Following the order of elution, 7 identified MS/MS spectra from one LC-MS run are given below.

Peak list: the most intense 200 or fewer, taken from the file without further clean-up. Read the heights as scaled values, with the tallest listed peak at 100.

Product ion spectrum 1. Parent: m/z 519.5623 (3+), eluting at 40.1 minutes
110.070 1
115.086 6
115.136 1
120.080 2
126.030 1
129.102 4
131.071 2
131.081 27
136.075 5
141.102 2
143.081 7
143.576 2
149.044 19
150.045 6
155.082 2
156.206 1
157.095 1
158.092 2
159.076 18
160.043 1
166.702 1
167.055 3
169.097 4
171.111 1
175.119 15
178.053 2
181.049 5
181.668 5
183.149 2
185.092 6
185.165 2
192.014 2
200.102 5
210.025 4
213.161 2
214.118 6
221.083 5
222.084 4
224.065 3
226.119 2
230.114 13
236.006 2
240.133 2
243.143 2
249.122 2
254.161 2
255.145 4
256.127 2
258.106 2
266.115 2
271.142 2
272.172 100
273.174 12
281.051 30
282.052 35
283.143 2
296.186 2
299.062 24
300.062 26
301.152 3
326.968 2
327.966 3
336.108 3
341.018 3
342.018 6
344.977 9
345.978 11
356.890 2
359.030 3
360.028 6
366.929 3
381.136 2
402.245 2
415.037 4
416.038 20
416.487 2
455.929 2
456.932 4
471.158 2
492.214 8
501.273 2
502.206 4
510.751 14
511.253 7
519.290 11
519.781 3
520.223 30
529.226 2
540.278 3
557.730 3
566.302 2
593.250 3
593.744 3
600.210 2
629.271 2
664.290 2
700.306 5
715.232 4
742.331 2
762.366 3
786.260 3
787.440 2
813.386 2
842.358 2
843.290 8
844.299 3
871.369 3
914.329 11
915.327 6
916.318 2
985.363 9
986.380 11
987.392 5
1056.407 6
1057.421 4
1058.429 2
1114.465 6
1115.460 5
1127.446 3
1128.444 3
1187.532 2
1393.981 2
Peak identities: y1 +R 175.119; y2 +P 272.172; y5 +W[+31.9898]HD 742.331; y6 +E 871.369; y7 +D 986.380; y8 2+ +A 529.226; y9 +G 1114.465; y9 2+ 557.730; y10 2+ +A 593.250; y12 2+ +AA 664.290; b2 +SA 159.076; b3 +A 230.114; b4 +A 301.152; y1-NH3 158.092; y2-H2O 254.161; y2-NH3 255.145; b4-H2O 283.143; a2 131.081; AAG internal 200.102; AAA internal 214.118; AAAG internal 271.142; Imm-H 110.070; y2 isotope 273.174; y9 isotope 1115.460
Peptide: SAAAAAGADEW[+31.9898]HDPR
Estimated probability: 85%
Molecular formula: C64H93N21O25
Calculated monoisotopic mass: 1555.6651 Da
Matched intensity: 33%
Source protein: Probable beta-ketoacyl CoA thiolase FadA3 (fadA3, O53422)
Species: Mycobacterium tuberculosis
Order not shown by the fragments: S1-A2, W11-D13

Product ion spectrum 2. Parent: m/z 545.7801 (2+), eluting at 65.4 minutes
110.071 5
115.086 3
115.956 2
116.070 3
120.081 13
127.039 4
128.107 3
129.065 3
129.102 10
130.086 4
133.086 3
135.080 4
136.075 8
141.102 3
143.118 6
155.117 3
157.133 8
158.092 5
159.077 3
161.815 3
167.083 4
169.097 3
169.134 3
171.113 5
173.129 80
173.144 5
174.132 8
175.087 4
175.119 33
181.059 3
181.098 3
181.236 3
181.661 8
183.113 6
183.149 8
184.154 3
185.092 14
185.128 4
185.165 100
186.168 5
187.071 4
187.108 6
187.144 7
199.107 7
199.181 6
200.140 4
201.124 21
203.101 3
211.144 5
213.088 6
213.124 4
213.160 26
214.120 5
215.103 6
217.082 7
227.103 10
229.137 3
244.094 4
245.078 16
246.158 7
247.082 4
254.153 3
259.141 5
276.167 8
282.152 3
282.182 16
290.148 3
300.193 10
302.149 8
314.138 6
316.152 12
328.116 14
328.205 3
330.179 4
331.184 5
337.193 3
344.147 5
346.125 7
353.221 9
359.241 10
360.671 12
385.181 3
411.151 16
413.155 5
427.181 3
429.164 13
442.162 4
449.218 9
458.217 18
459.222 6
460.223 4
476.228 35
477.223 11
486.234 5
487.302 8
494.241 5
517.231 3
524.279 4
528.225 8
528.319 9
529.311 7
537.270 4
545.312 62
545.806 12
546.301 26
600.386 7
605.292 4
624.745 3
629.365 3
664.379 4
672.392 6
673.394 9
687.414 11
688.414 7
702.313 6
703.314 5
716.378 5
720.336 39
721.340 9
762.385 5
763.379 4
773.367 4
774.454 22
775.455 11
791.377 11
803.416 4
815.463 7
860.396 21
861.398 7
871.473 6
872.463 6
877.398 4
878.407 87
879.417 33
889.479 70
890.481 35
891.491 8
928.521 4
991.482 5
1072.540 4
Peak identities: y1 +R 175.119; y2 +T 276.167; y3 +W[+31.9898] 494.241; y5 +PE 720.336; y5 2+ 360.671; y6 +A 791.377; y7 +S 878.407; y8 +I 991.482; b2 +VI 213.160; b3 +S 300.193; y1-NH3 158.092; y2-NH3 259.141; y3-H2O 476.228; y5-H2O 702.313; y6-H2O 773.367; y7-H2O 860.396; b3-H2O 282.182; b4-H2O 353.221; a2 185.165; prec-NH3 2+ 537.270; a2 isotope 186.168; y5-H2O isotope 703.314; y5 isotope 721.340; y7-H2O isotope 861.398; y7 isotope 879.417
Peptide: VISAPEW[+31.9898]TR
Estimated probability: 90%
Molecular formula: C48H75N13O16
Calculated monoisotopic mass: 1089.5455 Da
Matched intensity: 34%
Source protein: Uncharacterized protein Rv2411c (Rv2411c, P9WLA9)
Species: Mycobacterium tuberculosis
Order not shown by the fragments: P5-E6

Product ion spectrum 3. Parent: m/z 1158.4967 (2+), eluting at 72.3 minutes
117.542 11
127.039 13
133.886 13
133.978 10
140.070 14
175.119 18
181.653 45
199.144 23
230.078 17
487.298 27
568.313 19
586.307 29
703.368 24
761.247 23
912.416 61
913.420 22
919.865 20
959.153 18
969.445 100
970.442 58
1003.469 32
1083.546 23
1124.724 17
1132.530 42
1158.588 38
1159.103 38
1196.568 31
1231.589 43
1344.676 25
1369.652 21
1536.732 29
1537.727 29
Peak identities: y1 +R 175.119; y4 +FTY 586.307; y8 912.416; y9 +G 969.445; y11 +NI 1196.568; y15 1536.732; b2 +ND 230.078; b7-H2O 761.247; PATANI internal 568.313; y8 isotope 913.420; y9 isotope 970.442; y15 isotope 1537.727
Peptide: NDM[+15.9949]DGTEPATANIGPGGDFTYR as its M+1 isotope
Estimated probability: 90%
Molecular formula: C96H143N27O38S
Calculated monoisotopic mass: 2313.9808 Da
Matched intensity: 47%
Source protein: Multicopper oxidase MmcO (mmcO, I6WZK7)
Species: Mycobacterium tuberculosis
Order not shown by the fragments: N1-D2, M3-E7, P8-A11, N12-I13, P15-D18, F19-Y21

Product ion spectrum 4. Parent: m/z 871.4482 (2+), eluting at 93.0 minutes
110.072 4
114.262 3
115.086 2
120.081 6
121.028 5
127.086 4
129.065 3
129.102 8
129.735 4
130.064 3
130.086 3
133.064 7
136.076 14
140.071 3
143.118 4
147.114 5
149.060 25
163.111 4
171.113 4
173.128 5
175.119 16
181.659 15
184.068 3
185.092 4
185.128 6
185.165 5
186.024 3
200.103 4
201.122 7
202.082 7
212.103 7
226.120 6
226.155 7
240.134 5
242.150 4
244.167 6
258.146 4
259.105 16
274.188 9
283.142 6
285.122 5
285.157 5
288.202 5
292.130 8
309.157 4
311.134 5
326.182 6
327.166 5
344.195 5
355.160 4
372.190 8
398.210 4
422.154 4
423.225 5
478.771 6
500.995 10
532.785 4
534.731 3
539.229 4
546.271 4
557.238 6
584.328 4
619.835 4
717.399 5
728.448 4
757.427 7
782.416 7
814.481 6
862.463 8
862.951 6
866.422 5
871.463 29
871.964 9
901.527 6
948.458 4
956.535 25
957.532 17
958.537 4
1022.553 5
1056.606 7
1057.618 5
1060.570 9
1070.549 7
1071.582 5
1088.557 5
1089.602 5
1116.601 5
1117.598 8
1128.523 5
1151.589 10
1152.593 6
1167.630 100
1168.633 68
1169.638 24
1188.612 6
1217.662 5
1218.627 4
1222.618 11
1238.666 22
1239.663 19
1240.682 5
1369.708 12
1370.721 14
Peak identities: y1 +R 175.119; y2 +L 288.202; y9 956.535; y9 2+ 478.771; y11 +PN 1167.630; y12 +A 1238.666; y12 2+ 619.835; y13 +M 1369.708; b2 +SN 202.082; b3 +G 259.105; b4 +L 372.190; b4-NH3 355.160; b6-NH3 557.238; a4 344.195; PAA internal 240.134; APN internal 283.142; NGL internal 285.157; PNP internal 309.157; y9 isotope 957.532; y9 2nd isotope 958.537; y11 isotope 1168.633; y11 2nd isotope 1169.638; y12 isotope 1239.663; y13 isotope 1370.721
Peptide: SNGLMAPNPAAQMAVLR as its M+1 isotope
Estimated probability: 99%
Molecular formula: C73H125N23O22S2
Calculated monoisotopic mass: 1739.8811 Da
Matched intensity: 45%
Source protein: Phenolphthiocerol/phthiocerol polyketide synthase subunit A (ppsA, P9WQE7)
Species: Mycobacterium tuberculosis
Order not shown by the fragments: S1-N2, P7-N8, P9-V15

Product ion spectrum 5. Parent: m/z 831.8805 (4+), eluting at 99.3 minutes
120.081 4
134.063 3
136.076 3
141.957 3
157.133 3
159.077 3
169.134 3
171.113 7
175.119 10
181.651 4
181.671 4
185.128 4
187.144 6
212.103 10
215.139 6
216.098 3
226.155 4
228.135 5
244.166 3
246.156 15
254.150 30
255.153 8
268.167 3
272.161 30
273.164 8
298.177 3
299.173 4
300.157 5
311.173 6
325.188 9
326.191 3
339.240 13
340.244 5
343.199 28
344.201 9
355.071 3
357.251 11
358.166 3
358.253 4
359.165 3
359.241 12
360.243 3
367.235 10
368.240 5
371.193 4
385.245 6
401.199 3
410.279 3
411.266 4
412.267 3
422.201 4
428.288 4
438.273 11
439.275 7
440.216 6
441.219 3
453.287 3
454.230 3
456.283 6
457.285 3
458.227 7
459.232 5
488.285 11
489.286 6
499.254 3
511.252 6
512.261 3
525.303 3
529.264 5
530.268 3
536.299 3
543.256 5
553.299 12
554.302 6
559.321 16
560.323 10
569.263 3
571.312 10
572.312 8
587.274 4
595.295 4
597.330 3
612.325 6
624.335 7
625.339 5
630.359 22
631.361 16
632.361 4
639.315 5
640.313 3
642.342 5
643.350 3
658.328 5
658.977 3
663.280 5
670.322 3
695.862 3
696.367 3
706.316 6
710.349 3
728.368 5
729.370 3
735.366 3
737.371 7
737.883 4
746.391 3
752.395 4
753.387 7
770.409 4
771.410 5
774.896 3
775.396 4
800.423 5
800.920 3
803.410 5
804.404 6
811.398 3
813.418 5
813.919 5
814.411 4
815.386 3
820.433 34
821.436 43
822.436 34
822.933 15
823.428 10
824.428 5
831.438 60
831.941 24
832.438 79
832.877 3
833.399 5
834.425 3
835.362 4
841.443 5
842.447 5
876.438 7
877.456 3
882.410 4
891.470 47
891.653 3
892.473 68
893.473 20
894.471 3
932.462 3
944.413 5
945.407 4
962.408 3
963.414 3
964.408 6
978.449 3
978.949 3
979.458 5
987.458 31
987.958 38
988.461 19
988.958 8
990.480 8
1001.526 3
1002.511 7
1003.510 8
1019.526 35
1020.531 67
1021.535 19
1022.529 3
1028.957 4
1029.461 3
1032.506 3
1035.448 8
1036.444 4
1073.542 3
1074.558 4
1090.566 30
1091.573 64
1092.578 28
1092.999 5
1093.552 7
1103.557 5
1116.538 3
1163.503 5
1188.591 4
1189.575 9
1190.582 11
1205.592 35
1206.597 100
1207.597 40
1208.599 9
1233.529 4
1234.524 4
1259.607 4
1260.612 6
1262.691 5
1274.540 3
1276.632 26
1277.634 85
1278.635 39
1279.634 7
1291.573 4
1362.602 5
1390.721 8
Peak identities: y5 543.256; y6 +Y 706.316; y7 +E 835.362; y8 +E 964.408; y9 +A 1035.448; y10 +Q 1163.503; y11 +Q 1291.573; y12 +A 1362.602; y18 2+ 987.458; b2 +TN 216.098; b6 663.280; y11-NH3 1274.540; y18-H2O 2+ 978.449; b9-H2O 944.413; b12-H2O 1233.529; Imm-F 120.081; Imm-Y 136.076; y18-H2O 2+ isotope 978.949; y18-H2O 2+ 2nd isotope 979.458; y18 2+ isotope 987.958; y18 2+ 2nd isotope 988.461; y18 2+ 3rd isotope 988.958; y9 isotope 1036.444; b12-H2O isotope 1234.524
Peptide: TNGQFDPTTMGTVPNVGLMAQQAEEYGSHDK as its M+1 isotope
Estimated probability: 90%
Molecular formula: C140H215N39O51S2
Calculated monoisotopic mass: 3322.4871 Da
Matched intensity: 9%
Source protein: Isocitrate dehydrogenase [NADP] 2 (icd-2, O53611)
Species: Mycobacterium tuberculosis
Order not shown by the fragments: T1-N2, G3-D6, P7-V13, P14-M19, G27-K31

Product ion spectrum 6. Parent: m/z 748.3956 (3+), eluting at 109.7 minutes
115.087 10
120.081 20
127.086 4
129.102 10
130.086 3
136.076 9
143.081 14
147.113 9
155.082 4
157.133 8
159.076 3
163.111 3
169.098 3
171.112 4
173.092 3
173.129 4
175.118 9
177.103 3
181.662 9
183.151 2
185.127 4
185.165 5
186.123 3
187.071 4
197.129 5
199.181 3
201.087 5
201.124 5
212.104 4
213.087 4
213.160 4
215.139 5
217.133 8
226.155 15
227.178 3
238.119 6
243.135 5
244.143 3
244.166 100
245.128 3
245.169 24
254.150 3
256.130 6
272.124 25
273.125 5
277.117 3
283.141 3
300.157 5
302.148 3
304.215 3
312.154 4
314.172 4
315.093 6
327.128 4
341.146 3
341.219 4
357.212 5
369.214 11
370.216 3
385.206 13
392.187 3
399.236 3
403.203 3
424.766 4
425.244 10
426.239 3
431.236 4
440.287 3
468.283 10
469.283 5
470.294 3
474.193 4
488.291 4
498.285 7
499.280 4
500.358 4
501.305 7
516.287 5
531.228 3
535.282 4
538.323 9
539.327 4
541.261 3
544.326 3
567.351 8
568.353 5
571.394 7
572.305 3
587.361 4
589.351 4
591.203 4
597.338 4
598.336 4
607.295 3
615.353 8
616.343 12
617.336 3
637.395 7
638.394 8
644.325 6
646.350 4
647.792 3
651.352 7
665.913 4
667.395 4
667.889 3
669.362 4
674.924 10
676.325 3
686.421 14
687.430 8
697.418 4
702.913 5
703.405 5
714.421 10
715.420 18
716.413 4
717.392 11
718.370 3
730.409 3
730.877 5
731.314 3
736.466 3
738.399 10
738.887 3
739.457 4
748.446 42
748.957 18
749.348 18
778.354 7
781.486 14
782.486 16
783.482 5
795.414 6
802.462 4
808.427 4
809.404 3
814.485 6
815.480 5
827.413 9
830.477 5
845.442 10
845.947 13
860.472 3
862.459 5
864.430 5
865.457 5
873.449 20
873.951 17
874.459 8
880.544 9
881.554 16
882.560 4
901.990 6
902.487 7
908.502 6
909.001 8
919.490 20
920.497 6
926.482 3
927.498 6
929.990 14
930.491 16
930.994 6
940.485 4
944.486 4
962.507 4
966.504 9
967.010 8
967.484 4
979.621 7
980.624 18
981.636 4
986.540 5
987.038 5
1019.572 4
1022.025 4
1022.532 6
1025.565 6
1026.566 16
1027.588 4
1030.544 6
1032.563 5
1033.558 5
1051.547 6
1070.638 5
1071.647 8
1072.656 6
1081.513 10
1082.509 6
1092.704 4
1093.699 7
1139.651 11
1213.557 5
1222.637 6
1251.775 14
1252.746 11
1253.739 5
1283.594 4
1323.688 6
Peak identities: y1 +K 147.113; y2 +P 244.166; y5 +SGL 501.305; y8 +FVD 862.459; y9 +G 919.490; y10 +L 1032.563; y11 +W[+3.9949] 1222.637; y12 +T 1323.688; y13 2+ +H 730.877; y14 2+ +E 795.414; y16 2+ +GV 873.449; y17 2+ +L 929.990; y18 2+ +I 986.540; b2 +AA 143.081; b3 +E 272.124; b4 +I 385.206; b5 +L 498.285; y1-H2O 129.102; y1-NH3 130.086; y2-H2O 226.155; y6-NH3 2+ 300.157; y8-NH3 845.442; y16-H2O 2+ 864.430; b9-H2O 902.487; a2 115.087; a4 357.212; a5 470.294; AEI internal 314.172; Imm-F 120.081; y2 isotope 245.169; b3 isotope 273.125; y16 2+ isotope 873.951; y16 2+ 2nd isotope 874.459; y9 isotope 920.497; y17 2+ isotope 930.491; y17 2+ 2nd isotope 930.994; y18 2+ isotope 987.038; y10 isotope 1033.558
Peptide: AAEILGVEHTW[+3.9949]LGFVDSGLPK
Estimated probability: 90%
Molecular formula: C103H159N25O31
Calculated monoisotopic mass: 2242.1634 Da
Matched intensity: 32%
Source protein: Mycothiol S-conjugate amidase (mca, P9WJN1)
Species: Mycobacterium tuberculosis
Order not shown by the fragments: G6-V7, F14-D16, S17-L19

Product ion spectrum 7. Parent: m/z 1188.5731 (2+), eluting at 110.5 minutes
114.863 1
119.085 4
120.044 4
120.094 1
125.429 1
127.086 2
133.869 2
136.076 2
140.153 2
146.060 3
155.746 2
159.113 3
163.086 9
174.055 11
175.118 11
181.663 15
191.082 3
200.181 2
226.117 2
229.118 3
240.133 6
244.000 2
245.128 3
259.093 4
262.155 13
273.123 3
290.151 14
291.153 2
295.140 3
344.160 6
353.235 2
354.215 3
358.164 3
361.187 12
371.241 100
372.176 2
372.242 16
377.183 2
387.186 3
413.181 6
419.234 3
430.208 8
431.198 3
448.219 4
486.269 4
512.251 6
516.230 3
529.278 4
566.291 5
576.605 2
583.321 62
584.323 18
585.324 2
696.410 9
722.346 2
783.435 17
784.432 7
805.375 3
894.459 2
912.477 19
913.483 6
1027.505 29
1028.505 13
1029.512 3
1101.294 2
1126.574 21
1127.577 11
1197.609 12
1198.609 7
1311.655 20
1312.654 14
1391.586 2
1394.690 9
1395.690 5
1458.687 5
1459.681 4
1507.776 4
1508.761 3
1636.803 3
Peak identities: y1 +R 175.118; y3 +PV 371.241; y4 +D 486.269; y5 +P 583.321; y6 +I 696.410; y7 +S 783.435; y8 +E 912.477; y9 +D 1027.505; y10 +V 1126.574; y11 +A 1197.609; y12 +N 1311.655; y13 +M[+15.9949] 1458.687; b2 +W[+3.9949]V 290.151; b3 +A 361.187; b4 +S 448.219; b7 +VEE 805.375; y3-NH3 354.215; y5-NH3 566.291; y8-H2O 894.459; y13-CH4SO 1394.690; y14-CH4SO 1507.776; b4-H2O 430.208; b5-H2O 529.278; a1 163.086; a2 262.155; VE internal 229.118; EE internal 259.093; EEL internal 372.176; ASVE internal 387.186; b2 isotope 291.153; y3 isotope 372.242; y5 isotope 584.323; y5 2nd isotope 585.324; y7 isotope 784.432; y8 isotope 913.483; y9 isotope 1028.505; y9 2nd isotope 1029.512; y10 isotope 1127.577; y11 isotope 1198.609; y12 isotope 1312.654; y13-CH4SO isotope 1395.690; y13 isotope 1459.681
Peptide: W[+3.9949]VASVEELM[+15.9949]NAVDESIPDPVR
Estimated probability: 90%
Molecular formula: C102H162N26O37S
Calculated monoisotopic mass: 2375.1315 Da
Matched intensity: 81%
Source protein: Elongation factor Tu (tuf, P9WNN1)
Species: Mycobacterium tuberculosis
Order not shown by the fragments: W1-V2, V5-E7, P19-V20

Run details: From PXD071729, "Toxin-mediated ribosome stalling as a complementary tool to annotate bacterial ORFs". Material from Mycobacterium tuberculosis H37Rv was analysed. The digesting enzyme was trypsin. The instrument in this experiment was Orbitrap Eclipse.